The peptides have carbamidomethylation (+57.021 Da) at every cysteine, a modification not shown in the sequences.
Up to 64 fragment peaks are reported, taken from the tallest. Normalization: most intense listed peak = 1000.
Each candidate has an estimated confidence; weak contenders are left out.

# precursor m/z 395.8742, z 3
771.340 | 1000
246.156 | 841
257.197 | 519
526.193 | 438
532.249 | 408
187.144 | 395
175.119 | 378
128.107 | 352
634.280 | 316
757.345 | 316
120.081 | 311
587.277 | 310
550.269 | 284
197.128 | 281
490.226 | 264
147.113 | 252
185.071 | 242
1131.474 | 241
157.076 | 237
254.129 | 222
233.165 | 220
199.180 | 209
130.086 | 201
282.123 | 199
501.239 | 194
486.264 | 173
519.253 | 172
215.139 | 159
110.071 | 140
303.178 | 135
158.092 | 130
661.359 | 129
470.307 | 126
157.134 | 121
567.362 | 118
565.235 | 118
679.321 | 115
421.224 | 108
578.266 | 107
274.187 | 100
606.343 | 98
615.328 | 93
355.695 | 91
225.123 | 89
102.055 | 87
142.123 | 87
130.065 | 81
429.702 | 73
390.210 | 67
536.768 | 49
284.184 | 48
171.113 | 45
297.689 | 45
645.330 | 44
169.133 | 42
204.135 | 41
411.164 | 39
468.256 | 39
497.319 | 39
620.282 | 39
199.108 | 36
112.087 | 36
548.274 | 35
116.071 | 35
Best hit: LTLTHEESQK
Confidence in the match: secure
Modifications: none
Calculated monoisotopic mass: 1184.6037 Da
Mass error: -2.5 ppm
Explained intensity: 17%
Bonds covered: 6 of 9
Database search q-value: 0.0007
Protein match: Coiled-coil domain-containing protein lobo (lobo, Q4V516)
Order not fixed by the main ion series: E6-Q9
Labelled peaks:
a2: 187.14
y6: 757.35
b2-H2O: 197.13
y1: 147.11
y1-NH3: 130.09
b2: 215.14
imm. H: 110.07
imm. E: 102.06
y7²⁺: 429.70
y9²⁺: 536.77
y5: 620.28

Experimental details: Derived from Drosophila melanogaster. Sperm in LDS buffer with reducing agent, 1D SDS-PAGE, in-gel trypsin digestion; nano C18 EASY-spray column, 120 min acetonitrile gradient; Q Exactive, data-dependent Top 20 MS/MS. Sample conditions: strain: w1118; material: sperm from seminal vesicles; time: 7 days old; medium: cornmeal medium. Digest: trypsin. Instrument of acquisition: Q Exactive.